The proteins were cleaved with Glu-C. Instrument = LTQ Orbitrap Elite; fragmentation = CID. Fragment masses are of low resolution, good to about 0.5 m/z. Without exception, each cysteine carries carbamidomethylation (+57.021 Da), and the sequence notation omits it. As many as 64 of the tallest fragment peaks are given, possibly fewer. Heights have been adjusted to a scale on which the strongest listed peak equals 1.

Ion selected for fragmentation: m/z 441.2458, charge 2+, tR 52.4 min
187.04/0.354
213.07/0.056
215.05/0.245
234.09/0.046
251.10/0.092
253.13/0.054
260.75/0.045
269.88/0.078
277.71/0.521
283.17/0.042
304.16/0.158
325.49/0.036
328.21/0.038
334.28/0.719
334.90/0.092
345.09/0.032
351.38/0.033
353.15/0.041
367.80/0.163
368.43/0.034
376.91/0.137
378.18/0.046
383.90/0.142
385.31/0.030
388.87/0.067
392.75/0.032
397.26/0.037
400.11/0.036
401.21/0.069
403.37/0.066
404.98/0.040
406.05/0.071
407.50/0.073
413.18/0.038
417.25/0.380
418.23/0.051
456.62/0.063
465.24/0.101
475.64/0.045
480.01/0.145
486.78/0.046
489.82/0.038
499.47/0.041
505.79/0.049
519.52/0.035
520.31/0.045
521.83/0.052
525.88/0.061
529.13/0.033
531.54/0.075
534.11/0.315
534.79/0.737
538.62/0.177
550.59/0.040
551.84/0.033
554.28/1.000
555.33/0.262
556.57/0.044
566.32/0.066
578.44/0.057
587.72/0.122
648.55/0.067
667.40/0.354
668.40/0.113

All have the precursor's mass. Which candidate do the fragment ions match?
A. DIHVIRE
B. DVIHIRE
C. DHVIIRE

It is B, DVIHIRE.

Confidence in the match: 0.99
Interpreted peaks: {"y2 +RE": 304.16, "y3 +I": 417.25, "y4 +H": 554.28, "y4^2+": 277.71, "y5 +I": 667.40, "y5^2+": 334.28, "y6^2+ +V": 383.90, "b2 +DV": 215.05, "b3 +I": 328.21, "b4 +H": 465.24, "b6^2+ +IR": 367.80, "a2": 187.04, "y3 iso1": 418.23, "y4 iso1": 555.33, "y5 iso1": 668.40}